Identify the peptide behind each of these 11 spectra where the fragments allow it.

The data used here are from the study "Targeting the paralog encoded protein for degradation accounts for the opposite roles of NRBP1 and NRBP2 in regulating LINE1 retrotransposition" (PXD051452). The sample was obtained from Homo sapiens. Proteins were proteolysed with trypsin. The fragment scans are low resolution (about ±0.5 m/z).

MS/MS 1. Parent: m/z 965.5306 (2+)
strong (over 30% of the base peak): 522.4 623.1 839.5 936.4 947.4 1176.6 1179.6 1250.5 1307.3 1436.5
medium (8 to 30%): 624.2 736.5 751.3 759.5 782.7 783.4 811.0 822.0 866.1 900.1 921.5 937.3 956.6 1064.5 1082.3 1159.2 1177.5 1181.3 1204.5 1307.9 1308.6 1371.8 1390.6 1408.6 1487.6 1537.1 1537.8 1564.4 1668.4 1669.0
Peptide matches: {"(+26.02)-LLLQGEADQSLLTFIDK": 0.80, "something unlisted": 0.20}
Marked peaks: y4 at 522.4, y5 at 623.1, y5 iso1 at 624.2, y6 at 736.5, b7 at 751.3, y14++ at 782.7, y15++ at 839.5, b8 at 866.1, y8 at 936.4, y8 iso1 at 937.3, parent-H2O++ at 956.6, y9 at 1064.5, b11-H2O at 1176.6, y10 at 1179.6, y11 at 1250.5, b13-H2O at 1390.6, b13 at 1408.6, y13 at 1436.5, b14-H2O at 1537.8, y14 at 1564.4, b15 at 1669.0

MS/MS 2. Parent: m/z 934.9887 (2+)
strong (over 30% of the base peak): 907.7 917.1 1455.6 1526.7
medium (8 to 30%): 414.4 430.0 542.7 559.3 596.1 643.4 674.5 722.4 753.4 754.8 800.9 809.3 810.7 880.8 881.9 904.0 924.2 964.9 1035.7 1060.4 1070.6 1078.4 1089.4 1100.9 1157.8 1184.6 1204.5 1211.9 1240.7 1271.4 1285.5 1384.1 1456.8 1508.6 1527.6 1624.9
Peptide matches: {"(+26.02)-ISVSLQEEASGGSLAAPAR": 0.40, "something unlisted": 0.60}
Marked peaks: y4 at 414.4, b10 at 1070.6, b12 at 1184.6, b13 at 1271.4, b15 at 1455.6, b16 at 1526.7, b16 iso1 at 1527.6

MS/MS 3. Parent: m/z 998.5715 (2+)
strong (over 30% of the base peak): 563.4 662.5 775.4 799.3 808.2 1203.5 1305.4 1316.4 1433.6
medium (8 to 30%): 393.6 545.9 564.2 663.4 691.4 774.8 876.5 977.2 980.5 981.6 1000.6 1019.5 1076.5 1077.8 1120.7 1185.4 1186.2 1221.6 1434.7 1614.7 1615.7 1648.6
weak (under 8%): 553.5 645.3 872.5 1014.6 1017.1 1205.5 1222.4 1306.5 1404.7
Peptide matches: {"(+26.02)-LLEPLVTQVTTLVNTNSK": 0.85, "something unlisted": 0.15}
Marked peaks: y5 at 563.4, y6-NH3 at 645.3, y6 at 662.5, b6 at 691.4, y7 at 775.4, y15++ at 808.2, y16++ at 872.5, y8 at 876.5, y9 at 977.2, b9 at 1019.5, y10 at 1076.5, b10 at 1120.7, b11-H2O at 1203.5, b11 at 1221.6, y12 at 1305.4, y12 iso1 at 1306.5, y13 at 1404.7, b13 at 1433.6, b13 iso1 at 1434.7, y15 at 1614.7, y15 iso1 at 1615.7

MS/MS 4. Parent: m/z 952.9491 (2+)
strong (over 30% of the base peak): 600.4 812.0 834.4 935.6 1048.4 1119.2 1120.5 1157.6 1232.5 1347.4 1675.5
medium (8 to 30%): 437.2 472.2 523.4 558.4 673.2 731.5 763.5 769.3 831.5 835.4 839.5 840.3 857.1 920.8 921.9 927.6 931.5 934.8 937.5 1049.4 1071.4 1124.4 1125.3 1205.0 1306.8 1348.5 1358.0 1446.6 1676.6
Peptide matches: {"TQNDVDIADVAYYFE(+14.02)K": 0.85, "something unlisted": 0.15}
Chemical formula: C86H125N19O30
Marked peaks: y3 at 437.2, b5 at 558.4, y4 at 600.4, b6 at 673.2, y5 at 763.5, b7-NH3 at 769.3, y6 at 834.4, y6 iso1 at 835.4, b8-NH3 at 840.3, b8 at 857.1, y8 at 1048.4, y8 iso1 at 1049.4, b10 at 1071.4, y9 at 1119.2, b11-H2O at 1124.4, y10 at 1232.5, y11 at 1347.4, y11 iso1 at 1348.5, y12 at 1446.6, y14 at 1675.5, y14 iso1 at 1676.6

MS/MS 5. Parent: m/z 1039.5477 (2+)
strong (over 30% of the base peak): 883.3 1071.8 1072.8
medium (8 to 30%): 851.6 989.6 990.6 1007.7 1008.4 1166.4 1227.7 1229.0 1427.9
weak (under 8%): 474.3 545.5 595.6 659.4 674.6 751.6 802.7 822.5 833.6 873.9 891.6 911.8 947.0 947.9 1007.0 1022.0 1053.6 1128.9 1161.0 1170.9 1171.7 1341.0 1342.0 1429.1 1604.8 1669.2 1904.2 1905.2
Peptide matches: {"GQAGPPE(+14.02)SLGVPTAQEASVLR": 0.85, "something unlisted": 0.15}
Chemical formula: C89H148N26O31
Marked peaks: y5 at 545.5, y6 at 674.6, y7 at 802.7, b9-H2O at 833.6, b9 at 851.6, y17++ at 883.3, b10-NH3 at 891.6, y18++ at 911.8, b11-H2O at 989.6, b11-NH3 at 990.6, b11 at 1007.7, y10 at 1071.8, y10 iso1 at 1072.8, y11 at 1170.9, y11 iso1 at 1171.7, y12 at 1227.7, y13 at 1341.0, y13 iso1 at 1342.0, y14 at 1427.9, b17 at 1604.8, b20 at 1904.2, b20 iso1 at 1905.2

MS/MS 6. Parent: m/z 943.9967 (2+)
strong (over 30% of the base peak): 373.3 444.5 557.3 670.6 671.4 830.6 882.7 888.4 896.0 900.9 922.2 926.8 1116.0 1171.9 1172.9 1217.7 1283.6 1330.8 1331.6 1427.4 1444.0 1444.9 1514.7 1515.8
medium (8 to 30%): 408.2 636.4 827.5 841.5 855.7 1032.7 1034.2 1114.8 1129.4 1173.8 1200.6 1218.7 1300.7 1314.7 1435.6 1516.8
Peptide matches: no peptide assigned

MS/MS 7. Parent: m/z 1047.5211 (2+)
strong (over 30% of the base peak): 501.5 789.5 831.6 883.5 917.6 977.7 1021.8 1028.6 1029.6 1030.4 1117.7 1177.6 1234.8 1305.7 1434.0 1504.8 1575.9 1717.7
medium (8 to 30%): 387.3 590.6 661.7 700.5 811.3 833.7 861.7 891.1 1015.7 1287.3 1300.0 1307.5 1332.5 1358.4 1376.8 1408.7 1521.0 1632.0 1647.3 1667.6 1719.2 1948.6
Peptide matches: {"(+26.02)-SSLIFSTSQAEGAAGAAAATEK": 0.90}
Marked peaks: y6 at 590.6, y7 or b6 at 661.7, y8-H2O at 700.5, y9 at 789.5, b8-H2O at 831.6, y19++ at 891.1, y11 at 917.6, b9 at 977.7, y13 at 1117.7, b11 at 1177.6, b12 at 1234.8, b13 at 1305.7, y15 at 1332.5, b14 at 1376.8, y16 at 1434.0, b16 at 1504.8, y17 at 1521.0, b17 at 1575.9, y18 at 1667.6

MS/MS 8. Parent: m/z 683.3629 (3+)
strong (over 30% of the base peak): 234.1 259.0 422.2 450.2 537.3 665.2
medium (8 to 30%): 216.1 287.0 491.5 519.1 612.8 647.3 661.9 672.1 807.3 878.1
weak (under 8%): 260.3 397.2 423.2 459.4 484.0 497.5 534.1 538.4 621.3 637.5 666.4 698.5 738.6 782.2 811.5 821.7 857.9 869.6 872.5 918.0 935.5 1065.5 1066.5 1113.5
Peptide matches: {"LKLEAE(+14.02)LGNMQGLVEDFK": 0.55, "LKLE(+14.02)AELGNMQGLVEDFK": 0.30, "something unlisted": 0.15}
The fragments leave the site open.
Marked peaks (first sequence): y9++ at 534.1, b5-H2O at 537.3, b11-H2O++ or b11-NH3++ at 612.8, b11++ at 621.3, y5 at 637.5, b6 at 698.5, y13-H2O++ at 738.6, y7 at 807.3, b16++ at 878.1, y8 at 935.5, y9 at 1066.5, b10 at 1113.5

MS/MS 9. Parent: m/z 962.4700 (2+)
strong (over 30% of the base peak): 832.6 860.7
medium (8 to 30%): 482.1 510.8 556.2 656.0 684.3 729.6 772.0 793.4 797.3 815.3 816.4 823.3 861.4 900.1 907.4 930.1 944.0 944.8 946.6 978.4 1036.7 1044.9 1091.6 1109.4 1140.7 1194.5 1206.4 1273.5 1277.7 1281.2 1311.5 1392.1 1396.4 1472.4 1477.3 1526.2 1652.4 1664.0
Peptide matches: {"EGPYSISVLYGDE(+14.02)EVPR": 0.20, "EGPYSISVLYGDEE(+14.02)VPR": 0.15, "something unlisted": 0.65}
The fragments leave the site open.
Marked peaks (first sequence): y7-H2O at 797.3, y7 at 815.3, y7 iso1 at 816.4, y15-H2O++ at 860.7, b9 at 946.6, y8 at 978.4, y9 or b10-H2O at 1091.6, b10 at 1109.4, y11 at 1277.7

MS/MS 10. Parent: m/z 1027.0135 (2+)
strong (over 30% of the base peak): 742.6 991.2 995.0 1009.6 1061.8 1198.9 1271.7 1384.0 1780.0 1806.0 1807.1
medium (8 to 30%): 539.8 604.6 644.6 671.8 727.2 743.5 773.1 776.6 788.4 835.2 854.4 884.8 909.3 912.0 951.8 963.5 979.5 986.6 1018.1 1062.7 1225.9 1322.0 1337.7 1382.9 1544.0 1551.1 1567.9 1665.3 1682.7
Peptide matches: {"(+26.02)-LSSATANALYSSNLRDDTK": 0.35, "something unlisted": 0.65}
Marked peaks: b7 at 671.8, b8 at 742.6, b8 iso1 at 743.5, y15++ at 835.2, parent-H2O++ at 1018.1, y10 at 1198.9, y12 at 1382.9, y14 at 1567.9, b17 at 1806.0, b17 iso1 at 1807.1

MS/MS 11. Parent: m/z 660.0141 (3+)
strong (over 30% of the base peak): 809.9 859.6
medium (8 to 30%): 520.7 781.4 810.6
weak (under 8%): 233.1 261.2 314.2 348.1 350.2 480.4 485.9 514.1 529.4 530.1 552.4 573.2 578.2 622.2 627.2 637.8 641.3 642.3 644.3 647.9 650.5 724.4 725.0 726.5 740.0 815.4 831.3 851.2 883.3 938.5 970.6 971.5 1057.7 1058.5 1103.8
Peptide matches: {"LFVGNLPADITE(+14.02)DEFKR": 0.20, "LFVGNLPADITEDE(+14.02)FKR": 0.10, "something unlisted": 0.70}
The fragments leave the site open.
Marked peaks (first sequence): a2 at 233.1, b2 at 261.2, b10++ at 520.7, b6 at 644.3, y13++ at 781.4, y14++ at 809.9, y15++ at 859.6, y7 at 938.5